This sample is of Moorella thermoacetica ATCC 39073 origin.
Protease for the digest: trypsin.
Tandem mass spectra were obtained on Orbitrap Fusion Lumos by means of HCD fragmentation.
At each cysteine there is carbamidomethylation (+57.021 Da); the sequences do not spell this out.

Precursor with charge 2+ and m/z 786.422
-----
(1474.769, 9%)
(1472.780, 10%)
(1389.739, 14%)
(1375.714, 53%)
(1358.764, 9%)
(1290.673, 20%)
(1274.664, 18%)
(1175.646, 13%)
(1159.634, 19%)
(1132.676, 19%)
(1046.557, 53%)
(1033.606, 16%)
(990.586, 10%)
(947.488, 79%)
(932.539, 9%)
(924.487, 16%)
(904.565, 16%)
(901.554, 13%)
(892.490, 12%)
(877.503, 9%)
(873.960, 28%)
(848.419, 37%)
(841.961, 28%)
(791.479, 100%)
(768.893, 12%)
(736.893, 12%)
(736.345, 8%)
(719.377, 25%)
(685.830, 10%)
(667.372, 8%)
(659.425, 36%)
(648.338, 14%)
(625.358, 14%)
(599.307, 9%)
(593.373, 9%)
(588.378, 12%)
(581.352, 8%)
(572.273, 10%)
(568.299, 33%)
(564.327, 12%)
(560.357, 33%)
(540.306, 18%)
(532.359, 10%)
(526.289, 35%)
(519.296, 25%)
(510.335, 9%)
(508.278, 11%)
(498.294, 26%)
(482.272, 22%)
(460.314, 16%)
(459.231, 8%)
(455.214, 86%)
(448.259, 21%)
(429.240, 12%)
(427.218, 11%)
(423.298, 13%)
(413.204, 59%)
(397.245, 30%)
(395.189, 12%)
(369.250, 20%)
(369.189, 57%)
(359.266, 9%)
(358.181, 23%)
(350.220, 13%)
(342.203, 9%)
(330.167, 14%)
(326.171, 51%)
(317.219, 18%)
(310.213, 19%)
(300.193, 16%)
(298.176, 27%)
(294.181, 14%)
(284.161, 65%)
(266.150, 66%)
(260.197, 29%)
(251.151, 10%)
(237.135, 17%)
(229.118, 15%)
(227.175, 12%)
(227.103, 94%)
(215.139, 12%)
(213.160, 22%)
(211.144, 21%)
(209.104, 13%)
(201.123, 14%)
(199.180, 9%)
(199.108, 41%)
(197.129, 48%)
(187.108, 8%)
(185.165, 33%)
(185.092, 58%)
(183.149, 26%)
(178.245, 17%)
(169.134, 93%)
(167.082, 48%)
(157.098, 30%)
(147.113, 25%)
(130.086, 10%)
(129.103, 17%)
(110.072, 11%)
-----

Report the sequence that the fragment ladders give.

The 2+ precursor at m/z 786.422 corresponds to a neutral mass of 1570.829 Da.

The y ladder begins at 19.018 (water plus a proton) and is read from the C-terminus:
y1 147.113: +128.095 = K
y2 260.197: +113.084 = L/I
y3 317.219: +57.022 = G
y4 448.259: +131.040 = M
y5 519.296: +71.037 = A
y6 648.338: +129.042 = E
y7 719.377: +71.039 = A
y8 848.419: +129.042 = E
y9 947.488: +99.069 = V
y10 1046.557: +99.069 = V
y11 1159.634: +113.077 = L/I
y12 1274.664: +115.030 = D
y13 1375.714: +101.050 = T
Taking the last y ion from MH+ leaves 196.12 = a gap that may be P + V (this step gives no order)

b ladder, starting at 1.007 for a proton, read from the N-terminus:
b2 197.129: +196.122 = a gap that may be P + V (this step gives no order)
b3 298.176: +101.047 = T
b4 413.204: +115.028 = D
b5 526.289: +113.085 = L/I
b6 625.358: +99.069 = V

These steps get as far as <196.122>TDLVVEAEAMGLK, leaving the gaps open. L stands for leucine or isoleucine, which have the same mass.

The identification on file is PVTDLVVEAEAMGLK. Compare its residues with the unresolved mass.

PV weighs 196.121, for the gap of 196.122.
Its calculated mass is 1570.828 Da, and the precursor gives 1570.829.

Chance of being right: 0.98
Interpreted peaks:
129.103,y1-H2O
130.086,y1-NH3
147.113,y1
169.134,a2
197.129,b2
260.197,y2
298.176,b3
300.193,y3-NH3
317.219,y3
330.167,int. TDL
395.189,b4-H2O
413.204,b4
448.259,y4
498.294,a5
508.278,b5-H2O
519.296,y5
526.289,b5
625.358,b6
648.338,y6
719.377,y7
848.419,y8
947.488,y9
1046.557,y10
1159.634,y11
1274.664,y12
1375.714,y13